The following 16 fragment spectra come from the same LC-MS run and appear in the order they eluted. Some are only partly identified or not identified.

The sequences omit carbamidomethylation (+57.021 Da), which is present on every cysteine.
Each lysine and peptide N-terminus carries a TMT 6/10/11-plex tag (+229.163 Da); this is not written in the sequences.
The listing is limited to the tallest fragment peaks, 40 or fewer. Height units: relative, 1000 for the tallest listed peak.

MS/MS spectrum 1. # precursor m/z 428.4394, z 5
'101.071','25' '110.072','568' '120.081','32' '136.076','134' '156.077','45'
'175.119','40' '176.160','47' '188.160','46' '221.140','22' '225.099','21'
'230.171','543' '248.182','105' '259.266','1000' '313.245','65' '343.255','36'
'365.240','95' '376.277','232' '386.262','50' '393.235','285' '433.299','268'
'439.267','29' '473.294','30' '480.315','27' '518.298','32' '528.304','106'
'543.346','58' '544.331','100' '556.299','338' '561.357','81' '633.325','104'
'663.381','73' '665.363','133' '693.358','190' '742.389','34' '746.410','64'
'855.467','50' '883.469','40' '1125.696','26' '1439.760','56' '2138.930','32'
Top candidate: YYHLCKN(deam)HQGK isolated at M+2, very likely; YYHLCKNHQGK isolated at M+3, long shot
A deamidated peptide is hard to tell from a heavier isotope of the unmodified one.
Annotated peaks for the first candidate:
immonium Q	101.071
immonium H	110.072
immonium Y	136.076
cleaved tag	230.171
a1	365.240
y1	376.277
b1	393.235
y2	433.299
internal-KN(deam)	473.294
internal-CK	518.298
a2	528.304
y3-H2O	543.346
y3-NH3	544.331
b2	556.299
y3	561.357
internal-CKN(deam)	633.325
a3	665.363
b3	693.358
internal-LCKN(deam)	746.410

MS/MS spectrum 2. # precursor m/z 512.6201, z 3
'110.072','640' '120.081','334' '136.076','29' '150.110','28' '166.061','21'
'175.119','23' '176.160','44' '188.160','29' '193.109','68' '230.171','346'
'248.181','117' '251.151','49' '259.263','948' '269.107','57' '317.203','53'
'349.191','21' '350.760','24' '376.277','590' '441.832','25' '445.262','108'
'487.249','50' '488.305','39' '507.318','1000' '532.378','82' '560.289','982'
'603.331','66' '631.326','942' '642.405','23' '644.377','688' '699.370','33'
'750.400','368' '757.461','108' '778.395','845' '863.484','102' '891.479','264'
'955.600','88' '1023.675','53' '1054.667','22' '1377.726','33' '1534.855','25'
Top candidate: SQDAFLHMK isolated at M+1, near certain
Annotated peaks:
immonium H	110.072
immonium F	120.081
cleaved tag	230.171
internal-LH	251.151
internal-HM	269.107
b1	317.203
y1	376.277
b2	445.262
y2	507.318
b3	560.289
a4	603.331
b4	631.326
y3	644.377
a5	750.400
y4	757.461
b5	778.395
a6	863.484
b6	891.479
prec	1534.855

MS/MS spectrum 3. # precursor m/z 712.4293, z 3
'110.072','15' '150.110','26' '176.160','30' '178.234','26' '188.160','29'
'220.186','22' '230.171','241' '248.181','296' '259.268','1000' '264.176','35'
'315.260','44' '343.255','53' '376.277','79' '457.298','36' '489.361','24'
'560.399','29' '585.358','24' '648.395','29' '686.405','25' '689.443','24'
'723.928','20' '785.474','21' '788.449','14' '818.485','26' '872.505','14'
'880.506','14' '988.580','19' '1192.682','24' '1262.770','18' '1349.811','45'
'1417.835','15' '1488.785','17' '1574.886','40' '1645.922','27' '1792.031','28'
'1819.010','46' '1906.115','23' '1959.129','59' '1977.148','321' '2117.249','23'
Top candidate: LNQTVSSKEEAIK isolated at M+1, near certain
Annotated peaks:
cleaved tag	230.171
a1	315.260
b1	343.255
y1	376.277
b2	457.298
y2	489.361
y3	560.399
b3	585.358
b4	686.405
y4	689.443
b5	785.474
y5	818.485
b6	872.505
y7	1262.770
y8	1349.811
b10	1574.886
b11	1645.922
y12	1792.031

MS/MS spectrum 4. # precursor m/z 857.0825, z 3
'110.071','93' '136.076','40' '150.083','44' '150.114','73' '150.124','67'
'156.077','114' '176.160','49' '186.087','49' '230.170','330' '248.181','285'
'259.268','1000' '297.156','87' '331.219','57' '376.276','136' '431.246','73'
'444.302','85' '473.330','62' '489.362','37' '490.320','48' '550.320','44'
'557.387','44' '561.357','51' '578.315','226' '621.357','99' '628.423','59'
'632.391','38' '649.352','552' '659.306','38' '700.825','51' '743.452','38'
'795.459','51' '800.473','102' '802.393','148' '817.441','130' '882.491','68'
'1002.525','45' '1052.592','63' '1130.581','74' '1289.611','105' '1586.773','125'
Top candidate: NSFAPAQGQMPPTQGGMGQQGLH isolated at M+1, very likely
Annotated peaks:
immonium H	110.071
y1	156.077
cleaved tag	230.170
internal-PAQ	297.156
b2	431.246
a3	550.320
b3	578.315
a4	621.357
b4	649.352
b6	817.441
b8	1002.525
b9	1130.581
y13-H2O	1289.611

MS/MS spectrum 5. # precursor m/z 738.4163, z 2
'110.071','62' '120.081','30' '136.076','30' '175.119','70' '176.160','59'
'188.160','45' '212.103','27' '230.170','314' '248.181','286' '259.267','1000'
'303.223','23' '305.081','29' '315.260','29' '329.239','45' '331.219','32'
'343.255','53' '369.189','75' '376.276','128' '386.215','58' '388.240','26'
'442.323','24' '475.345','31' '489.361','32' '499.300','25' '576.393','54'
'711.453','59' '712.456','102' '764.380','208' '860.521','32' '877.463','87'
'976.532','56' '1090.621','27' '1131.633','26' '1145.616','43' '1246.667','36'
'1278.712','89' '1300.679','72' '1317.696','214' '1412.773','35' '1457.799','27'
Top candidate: TGFNDIVLPNR isolated at M+1, near certain
Annotated peaks:
immonium F	120.081
y1	175.119
cleaved tag	230.170
a1	303.223
b1	331.219
y3-NH3	369.189
y3	386.215
b2	388.240
y4	499.300
y6	711.453
y6 13C	712.456
b5	764.380
b6	877.463
b7	976.532

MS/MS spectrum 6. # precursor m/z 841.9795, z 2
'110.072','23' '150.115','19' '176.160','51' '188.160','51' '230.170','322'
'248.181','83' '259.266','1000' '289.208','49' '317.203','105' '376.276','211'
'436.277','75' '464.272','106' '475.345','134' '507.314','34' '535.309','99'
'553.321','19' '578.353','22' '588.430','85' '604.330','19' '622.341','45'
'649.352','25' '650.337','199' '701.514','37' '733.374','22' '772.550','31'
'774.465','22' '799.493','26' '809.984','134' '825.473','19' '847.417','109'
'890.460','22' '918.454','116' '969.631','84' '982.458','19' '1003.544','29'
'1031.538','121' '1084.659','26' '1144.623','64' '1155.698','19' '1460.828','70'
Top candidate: SFAN(deam)M(ox)NALIVK, likely; SFANM(ox)N(deam)ALIVK, long shot
The peaks do not settle the modification site.
Annotated peaks for the first candidate:
cleaved tag	230.170
a1	289.208
b1	317.203
y1	376.276
a2	436.277
b2	464.272
y2	475.345
a3	507.314
b3	535.309
y3	588.430
a4	622.341
b4	650.337
y4	701.514
b5-CH4SO	733.374
y5	772.550
prec-CH4SO 2+	809.984
b6-CH4SO	847.417
b7-CH4SO	918.454
y7-CH4SO	969.631
b7	982.458
b8-CH4SO	1031.538
y8-CH4SO	1084.659
b9-CH4SO	1144.623
y9-CH4SO	1155.698

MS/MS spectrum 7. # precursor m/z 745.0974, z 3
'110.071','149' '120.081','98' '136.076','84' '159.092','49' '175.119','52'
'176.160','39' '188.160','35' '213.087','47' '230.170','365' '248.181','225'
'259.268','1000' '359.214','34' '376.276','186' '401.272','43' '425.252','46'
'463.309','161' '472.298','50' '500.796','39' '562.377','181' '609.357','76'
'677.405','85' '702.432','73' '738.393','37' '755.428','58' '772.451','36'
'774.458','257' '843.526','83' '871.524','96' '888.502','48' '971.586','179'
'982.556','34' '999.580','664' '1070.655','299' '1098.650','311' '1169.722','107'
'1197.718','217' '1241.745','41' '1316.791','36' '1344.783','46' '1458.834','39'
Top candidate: DRTGIVQVVFNPDVSK isolated at M+1, near certain
Annotated peaks:
immonium F	120.081
internal-PD	213.087
cleaved tag	230.170
y1	376.276
y2	463.309
y3	562.377
y4	677.405
b5-NH3	755.428
b5	772.451
y5	774.458
a6	843.526
b6	871.524
y6	888.502
a7	971.586
b7-NH3	982.556
b7	999.580
a8	1070.655
b8	1098.650
a9	1169.722
b9	1197.718
a10	1316.791
b10	1344.783
b11	1458.834

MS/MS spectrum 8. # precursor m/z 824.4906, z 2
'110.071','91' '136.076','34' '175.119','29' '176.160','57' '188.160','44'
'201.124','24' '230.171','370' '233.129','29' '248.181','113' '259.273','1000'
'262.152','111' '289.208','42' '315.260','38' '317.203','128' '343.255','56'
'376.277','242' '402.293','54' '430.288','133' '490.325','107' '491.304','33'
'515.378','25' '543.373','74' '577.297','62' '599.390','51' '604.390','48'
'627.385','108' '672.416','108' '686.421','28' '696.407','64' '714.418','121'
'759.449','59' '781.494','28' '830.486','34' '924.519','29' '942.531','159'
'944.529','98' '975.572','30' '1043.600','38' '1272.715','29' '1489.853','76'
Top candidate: SLLESANVLDK isolated at M+1, near certain
Annotated peaks:
cleaved tag	230.171
a1	289.208
b1	317.203
y1	376.277
a2	402.293
b2	430.288
y2	491.304
a3	515.378
b3	543.373
y3	604.390
b4	672.416
b5	759.449
b6	830.486
b7	944.529
y7	975.572
b8	1043.600

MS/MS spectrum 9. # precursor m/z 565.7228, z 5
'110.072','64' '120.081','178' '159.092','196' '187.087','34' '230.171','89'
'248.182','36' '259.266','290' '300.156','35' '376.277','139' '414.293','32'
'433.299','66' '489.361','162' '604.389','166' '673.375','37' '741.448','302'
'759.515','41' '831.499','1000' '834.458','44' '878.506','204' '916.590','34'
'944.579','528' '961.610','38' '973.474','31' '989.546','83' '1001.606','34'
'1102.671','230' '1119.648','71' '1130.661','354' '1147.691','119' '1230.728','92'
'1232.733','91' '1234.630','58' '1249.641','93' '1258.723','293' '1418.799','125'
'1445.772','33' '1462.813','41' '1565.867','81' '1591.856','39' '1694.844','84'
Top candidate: EKDIWQFGELLQHHDLK isolated at M+1, near certain
Annotated peaks:
immonium H	110.072
immonium F	120.081
immonium W	159.092
cleaved tag	230.171
internal-GEL	300.156
y1	376.277
y2	489.361
y3	604.389
y4	741.448
b3	831.499
y5	878.506
a4	916.590
b4	944.579
y6-NH3	989.546
a5	1102.671
y7	1119.648
b5	1130.661
a6	1230.728
y8	1232.733
b6	1258.723
y10	1418.799
b8	1462.813
y11	1565.867
b9	1591.856

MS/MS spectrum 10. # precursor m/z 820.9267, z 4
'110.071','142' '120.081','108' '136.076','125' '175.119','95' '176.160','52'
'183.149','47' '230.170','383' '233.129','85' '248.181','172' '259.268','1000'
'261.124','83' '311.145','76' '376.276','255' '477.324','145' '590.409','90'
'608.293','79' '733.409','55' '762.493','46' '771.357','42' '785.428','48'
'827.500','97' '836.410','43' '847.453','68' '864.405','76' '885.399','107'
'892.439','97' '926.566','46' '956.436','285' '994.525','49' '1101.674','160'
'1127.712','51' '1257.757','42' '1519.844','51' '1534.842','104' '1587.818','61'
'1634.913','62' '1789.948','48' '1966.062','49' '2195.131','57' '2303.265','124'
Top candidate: SM(ox)SGYNAPYVPGWDTHGLPIETALTK isolated at M+1, very likely
Annotated peaks:
immonium H	110.071
immonium Y	136.076
cleaved tag	230.170
y1	376.276
y2	477.324
y3	590.409
b4	608.293
y5	762.493
b5	771.357
b6	885.399
b7-CH4SO	892.439
b7	956.436
y8	1101.674

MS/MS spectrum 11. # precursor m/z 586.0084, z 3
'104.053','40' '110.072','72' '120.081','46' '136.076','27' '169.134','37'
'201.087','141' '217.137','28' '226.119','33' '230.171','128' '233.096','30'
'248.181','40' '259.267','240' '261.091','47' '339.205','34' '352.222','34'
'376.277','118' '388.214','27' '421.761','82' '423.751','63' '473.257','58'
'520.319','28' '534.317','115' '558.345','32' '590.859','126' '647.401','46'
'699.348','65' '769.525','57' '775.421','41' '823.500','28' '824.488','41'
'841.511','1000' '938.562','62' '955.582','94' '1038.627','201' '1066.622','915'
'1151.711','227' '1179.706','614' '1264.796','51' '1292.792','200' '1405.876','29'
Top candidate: RLLNDPQLILMEA isolated at M+1, near certain
Annotated peaks:
immonium M	104.053
y2-H2O	201.087
internal-PQ	226.119
cleaved tag	230.171
internal-ME-CO	233.096
internal-ME	261.091
internal-PQL	339.205
b5-H2O	823.500
b5-NH3	824.488
b5	841.511
b6	938.562
a7	1038.627
b7	1066.622
a8	1151.711
b8	1179.706
a9	1264.796
b9	1292.792
b10	1405.876

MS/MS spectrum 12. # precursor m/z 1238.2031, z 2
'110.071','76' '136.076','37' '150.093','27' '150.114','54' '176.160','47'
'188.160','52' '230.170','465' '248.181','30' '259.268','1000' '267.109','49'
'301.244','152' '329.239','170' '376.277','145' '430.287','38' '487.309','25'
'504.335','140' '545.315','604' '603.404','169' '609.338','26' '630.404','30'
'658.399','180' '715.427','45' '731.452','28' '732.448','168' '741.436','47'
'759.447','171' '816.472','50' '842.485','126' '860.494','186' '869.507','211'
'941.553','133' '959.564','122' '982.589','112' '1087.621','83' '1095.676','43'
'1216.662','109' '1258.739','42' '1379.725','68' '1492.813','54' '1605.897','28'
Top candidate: VTDLTTVQEYLLHEVQK isolated at M+1, near certain
Annotated peaks:
immonium H	110.071
immonium Y	136.076
cleaved tag	230.170
internal-HE	267.109
a1	301.244
b1	329.239
y1	376.277
b2	430.287
y2-NH3	487.309
y2	504.335
b3	545.315
y3	603.404
a4	630.404
b4	658.399
y4-NH3	715.427
a5	731.452
y4	732.448
b5-H2O	741.436
b5	759.447
b6-H2O	842.485
b6	860.494
y5	869.507
b7-H2O	941.553
b7	959.564
y6	982.589
b8	1087.621
y7	1095.676
b9	1216.662
y8	1258.739
b10	1379.725
b11	1492.813
b12	1605.897

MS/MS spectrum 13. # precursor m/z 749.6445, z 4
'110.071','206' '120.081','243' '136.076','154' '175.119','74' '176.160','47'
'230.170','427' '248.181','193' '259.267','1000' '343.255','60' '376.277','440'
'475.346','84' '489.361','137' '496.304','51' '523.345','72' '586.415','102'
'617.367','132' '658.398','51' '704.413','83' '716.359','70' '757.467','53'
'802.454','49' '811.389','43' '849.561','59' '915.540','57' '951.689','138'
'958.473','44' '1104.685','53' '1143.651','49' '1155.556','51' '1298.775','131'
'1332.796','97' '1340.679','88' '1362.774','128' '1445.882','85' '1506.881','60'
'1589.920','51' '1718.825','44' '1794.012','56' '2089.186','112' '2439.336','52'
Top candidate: EVDLDLNFGHAYDVQHIFQFK isolated at M+2, toss-up
Annotated peaks:
immonium H	110.071
immonium F	120.081
immonium Y	136.076
cleaved tag	230.170
y1	376.277
y2	523.345
b13	1718.825

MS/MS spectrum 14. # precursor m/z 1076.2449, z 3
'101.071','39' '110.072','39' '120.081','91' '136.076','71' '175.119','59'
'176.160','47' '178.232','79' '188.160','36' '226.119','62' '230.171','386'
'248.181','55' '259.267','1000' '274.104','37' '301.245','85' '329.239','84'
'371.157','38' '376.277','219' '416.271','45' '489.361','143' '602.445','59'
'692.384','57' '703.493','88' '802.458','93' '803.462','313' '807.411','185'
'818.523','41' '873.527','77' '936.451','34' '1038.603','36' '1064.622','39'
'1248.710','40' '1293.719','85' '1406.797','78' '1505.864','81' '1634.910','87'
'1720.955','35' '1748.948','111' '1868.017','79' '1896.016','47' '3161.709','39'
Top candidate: VSFEDEKLVENFTTM(ox)YDTILK isolated at M+1, near certain
Annotated peaks:
immonium F	120.081
immonium Y	136.076
cleaved tag	230.171
a1	301.245
b1	329.239
y1	376.277
b2	416.271
y2	489.361
y3	602.445
b4	692.384
y4	703.493
b5	807.411
y5	818.523
b6	936.451
y7-CH4SO	1064.622
b7	1293.719
b8	1406.797
b9	1505.864
b10	1634.910
a11	1720.955
b11	1748.948
a12	1868.017
b12	1896.016

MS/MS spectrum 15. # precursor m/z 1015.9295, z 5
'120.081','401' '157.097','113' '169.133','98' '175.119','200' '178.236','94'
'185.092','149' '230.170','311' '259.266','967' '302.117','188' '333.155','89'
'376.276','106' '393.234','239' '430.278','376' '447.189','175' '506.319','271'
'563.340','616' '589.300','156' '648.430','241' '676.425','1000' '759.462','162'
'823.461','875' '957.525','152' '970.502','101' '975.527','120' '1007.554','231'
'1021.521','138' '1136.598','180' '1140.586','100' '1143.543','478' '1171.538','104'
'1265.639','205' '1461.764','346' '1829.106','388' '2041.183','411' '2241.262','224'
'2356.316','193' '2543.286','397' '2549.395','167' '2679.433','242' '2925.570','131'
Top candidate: YIGIM(ox)MNFFGVPSFEGIFVEGHN(deam)AEPDKAQQIKEDAIAR isolated at M+2, toss-up; YIGIM(ox)MNFFGVPSFEGIFVEGHNAEPDKAQQIKEDAIAR isolated at M+3, long shot; YIGIM(ox)MN(deam)FFGVPSFEGIFVEGHNAEPDKAQQIKEDAIAR isolated at M+2, long shot
A deamidated peptide is hard to tell from a heavier isotope of the unmodified one.
Annotated peaks for the first candidate:
immonium F	120.081
internal-GV	157.097
y1	175.119
internal-PS	185.092
cleaved tag	230.170
b1	393.234
y4	430.278
b2	506.319
b3	563.340
a4	648.430
b4	676.425
b5-CH4SO	759.462
b5	823.461
y12	1829.106
y14	2041.183
y16	2241.262
y20	2679.433
y22	2925.570

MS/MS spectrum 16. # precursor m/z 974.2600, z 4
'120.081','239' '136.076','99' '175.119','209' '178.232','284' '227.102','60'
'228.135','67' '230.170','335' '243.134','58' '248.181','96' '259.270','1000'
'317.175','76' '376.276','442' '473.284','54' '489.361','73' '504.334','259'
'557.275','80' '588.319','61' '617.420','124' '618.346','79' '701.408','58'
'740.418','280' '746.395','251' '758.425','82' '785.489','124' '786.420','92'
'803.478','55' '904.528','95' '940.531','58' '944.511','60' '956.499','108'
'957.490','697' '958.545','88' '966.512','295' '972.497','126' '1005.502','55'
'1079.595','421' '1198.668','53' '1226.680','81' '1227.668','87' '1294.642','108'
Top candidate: YVFTPEIFM(ox)YLEEQQVGAGGEIQLTDAIQK isolated at M+2, very likely
Annotated peaks:
immonium F	120.081
immonium Y	136.076
internal-VGA	228.135
cleaved tag	230.170
y1	376.276
y2	504.334
y3	617.420
b4	740.418
y5	803.478
y6	904.528
b6	966.512
b7	1079.595
a8	1198.668
b8	1226.680

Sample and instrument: The biological source of the sample is Bacillus subtilis PY79. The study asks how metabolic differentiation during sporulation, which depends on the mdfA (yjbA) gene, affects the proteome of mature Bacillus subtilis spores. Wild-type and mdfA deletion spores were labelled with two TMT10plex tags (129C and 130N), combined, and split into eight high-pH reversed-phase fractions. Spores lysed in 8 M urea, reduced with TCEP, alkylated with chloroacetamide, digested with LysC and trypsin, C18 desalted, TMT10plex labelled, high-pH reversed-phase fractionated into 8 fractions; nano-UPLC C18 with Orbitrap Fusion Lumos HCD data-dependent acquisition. Sample conditions: strain: PY79; material: mature spores; extract: high pH reversed-phase peptide fraction; fraction: 5. Protease: trypsin.